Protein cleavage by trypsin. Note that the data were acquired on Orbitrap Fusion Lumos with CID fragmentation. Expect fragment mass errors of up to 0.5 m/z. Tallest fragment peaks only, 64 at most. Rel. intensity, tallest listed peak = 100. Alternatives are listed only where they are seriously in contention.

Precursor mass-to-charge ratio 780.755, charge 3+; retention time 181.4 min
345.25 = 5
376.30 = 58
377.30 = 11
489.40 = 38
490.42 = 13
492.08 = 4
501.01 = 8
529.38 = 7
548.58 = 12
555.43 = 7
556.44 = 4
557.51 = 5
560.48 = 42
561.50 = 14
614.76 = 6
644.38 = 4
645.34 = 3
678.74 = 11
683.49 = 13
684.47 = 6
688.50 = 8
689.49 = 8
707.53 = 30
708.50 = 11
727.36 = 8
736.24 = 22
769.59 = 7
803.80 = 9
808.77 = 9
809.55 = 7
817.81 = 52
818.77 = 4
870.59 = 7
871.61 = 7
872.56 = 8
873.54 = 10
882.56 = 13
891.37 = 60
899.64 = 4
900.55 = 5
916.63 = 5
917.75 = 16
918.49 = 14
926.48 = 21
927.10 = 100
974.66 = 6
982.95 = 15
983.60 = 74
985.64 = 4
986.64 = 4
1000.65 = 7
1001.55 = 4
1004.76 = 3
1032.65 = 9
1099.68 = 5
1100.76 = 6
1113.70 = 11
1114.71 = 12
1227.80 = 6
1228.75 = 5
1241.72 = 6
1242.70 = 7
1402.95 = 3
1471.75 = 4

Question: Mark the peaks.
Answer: b1 345.25, y1 376.30, y1 13C 377.30, y2 489.40, y2 13C 490.42, b8-H2O^2+ 548.58, b3 555.43, b8^2+ 557.51, y3 560.48, y3 13C 561.50, b10^2+ 678.74, b4 683.49, b4 13C 684.47, y4-H2O 689.49, y4 707.53, y4 13C 708.50, b11^2+ 736.24, b12^2+ 817.81, y5 870.59, b13^2+ 891.37, b6 899.64, b14-H2O^2+ 917.75, b14^2+ 926.48, b15^2+ 982.95, y6 985.64, b7 1000.65, b7 13C 1001.55, y7 1099.68, b8 1113.70, y8 1227.80, y8 13C 1228.75, b9 1241.72

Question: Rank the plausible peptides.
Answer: [TMT6plex]-DPLQTDTLQNDYFAIK[TMT6plex]
Chance of being right: 99%

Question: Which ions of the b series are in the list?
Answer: b1, b3, b4, b6, b7, b8, b9, b10, b11, b12, b13, b14 and b15.

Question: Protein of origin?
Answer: Protein C-ets-1 (ETS1, P14921), residues 212 to 227.

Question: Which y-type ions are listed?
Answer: y1, y2, y3, y4, y5, y6, y7 and y8.

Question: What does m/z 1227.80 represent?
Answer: m/z 1227.80: y8, the last 8 residues (QNDYFAIK), charge 1+.